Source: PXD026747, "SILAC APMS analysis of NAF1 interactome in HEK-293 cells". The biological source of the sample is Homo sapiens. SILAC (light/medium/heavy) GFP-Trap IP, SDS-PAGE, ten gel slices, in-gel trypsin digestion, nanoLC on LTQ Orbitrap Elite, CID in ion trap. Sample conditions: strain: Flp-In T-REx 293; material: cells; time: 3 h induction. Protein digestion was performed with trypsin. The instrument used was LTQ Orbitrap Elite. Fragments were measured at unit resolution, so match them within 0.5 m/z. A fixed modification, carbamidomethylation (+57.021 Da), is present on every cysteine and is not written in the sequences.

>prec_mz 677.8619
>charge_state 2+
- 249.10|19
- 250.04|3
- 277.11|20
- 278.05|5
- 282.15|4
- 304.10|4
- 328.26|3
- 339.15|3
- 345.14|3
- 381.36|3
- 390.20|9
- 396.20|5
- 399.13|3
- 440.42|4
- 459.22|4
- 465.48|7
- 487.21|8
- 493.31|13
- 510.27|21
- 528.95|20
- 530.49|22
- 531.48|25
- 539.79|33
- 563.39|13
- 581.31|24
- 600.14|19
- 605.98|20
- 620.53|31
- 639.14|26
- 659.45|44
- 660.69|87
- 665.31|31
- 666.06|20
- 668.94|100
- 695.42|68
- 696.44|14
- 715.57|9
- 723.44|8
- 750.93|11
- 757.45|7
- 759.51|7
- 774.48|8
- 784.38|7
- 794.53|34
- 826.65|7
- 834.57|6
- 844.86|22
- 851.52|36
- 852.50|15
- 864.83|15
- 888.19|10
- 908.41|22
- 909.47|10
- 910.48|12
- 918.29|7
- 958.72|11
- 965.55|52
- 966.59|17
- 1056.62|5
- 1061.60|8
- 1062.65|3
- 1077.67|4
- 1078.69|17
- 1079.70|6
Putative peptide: YLINGVNANNTR[+6.0201] [secure, 99%]
Calculated monoisotopic mass: 1353.7096 Da; Error: -0.3 ppm; Protein: Structural maintenance of chromosomes protein 2 (SMC2, O95347); Organism: Homo sapiens; Precursor neutral mass: 1353.709 Da; Order not shown by the fragments: Y1-L2, T11-R12
Peak annotations: 282.15 (y2), 396.20 (y3), 510.27 (y4), 581.31 (y5), 695.42 (y6), 794.53 (y7), 851.52 (y8), 965.55 (y9), 1078.69 (y10), 539.79 (y10^2), 277.11 (b2), 390.20 (b3), 774.48 (b7), 493.31 (y4-NH3), 563.39 (y5-H2O), 834.57 (y8-NH3), 1061.60 (y10-NH3), 487.21 (b4-NH3), 757.45 (b7-NH3), 1056.62 (b10-NH3), 249.10 (a2), 668.94 (prec-H2O^2), 696.44 (y6 isotope), 852.50 (y8 isotope), 966.59 (y9 isotope), 1062.65 (y10-NH3 isotope), 1079.70 (y10 isotope)